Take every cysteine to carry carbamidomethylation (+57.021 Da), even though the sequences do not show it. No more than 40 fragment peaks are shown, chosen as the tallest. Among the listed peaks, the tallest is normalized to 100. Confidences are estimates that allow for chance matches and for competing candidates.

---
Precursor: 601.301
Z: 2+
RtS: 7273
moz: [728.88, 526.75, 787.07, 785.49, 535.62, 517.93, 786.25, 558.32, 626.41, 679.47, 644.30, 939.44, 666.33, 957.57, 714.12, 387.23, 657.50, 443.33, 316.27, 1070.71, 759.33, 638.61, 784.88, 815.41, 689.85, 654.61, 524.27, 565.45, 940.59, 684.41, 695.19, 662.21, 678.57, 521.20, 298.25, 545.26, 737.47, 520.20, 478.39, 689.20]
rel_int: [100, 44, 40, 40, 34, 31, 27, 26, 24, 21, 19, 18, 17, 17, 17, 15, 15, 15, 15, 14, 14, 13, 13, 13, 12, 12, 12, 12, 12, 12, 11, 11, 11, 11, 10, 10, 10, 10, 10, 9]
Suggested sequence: [+42.0106]-DSAAGTVDPTIL (about even, 60%)
Assigned peaks:
* 298.25 = b3-H2O
* 316.27 = b3
* 387.23 = b4
* 443.33 = y4
* 545.26 = b6
* 558.32 = y5
* 626.41 = b7-H2O
* 644.30 = b7
* 657.50 = y6
* 759.33 = b8
* 815.41 = y8
* 939.44 = b10-H2O
* 940.59 = b10-H2O isotope
* 957.57 = y10

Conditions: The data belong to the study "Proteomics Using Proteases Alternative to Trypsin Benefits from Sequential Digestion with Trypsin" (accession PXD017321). Derived from Schizosaccharomyces pombe OY26. Sample conditions: strain: oy26; material: whole cell lysate; extract: in-gel digest with AspN. Enzyme used for proteolysis: Asp-N. Acquisition: CID on LTQ Orbitrap Elite. Expect fragment mass errors of up to 0.5 m/z.